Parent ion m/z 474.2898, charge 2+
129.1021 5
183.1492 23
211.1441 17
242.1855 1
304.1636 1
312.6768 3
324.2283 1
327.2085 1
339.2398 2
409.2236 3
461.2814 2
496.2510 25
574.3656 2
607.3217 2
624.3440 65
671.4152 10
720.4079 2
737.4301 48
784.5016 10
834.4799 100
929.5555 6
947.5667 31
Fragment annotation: 834.4799 y7 | 624.3440 y5 | 737.4301 y6 | 947.5667 prec | 496.2510 y4 | 183.1492 a2 | 211.1441 b2 | 409.2236 y3 | 312.6768 y5²⁺ | 720.4079 y6-NH3 | 607.3217 y5-NH3 | 339.2398 int(PIK) | 324.2283 b3 | 242.1855 int(IK) | 304.1636 y5-NH3²⁺
Proposed peptide: LPIKSARY (confident)
Mods: none
Elemental formula: C44H74N12O11
Calculated monoisotopic mass: 946.5600 Da
Share of listed intensity explained: 90%

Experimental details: Origin (species): Homo sapiens. Undigested sample; no protease applied. Recorded on Q Exactive.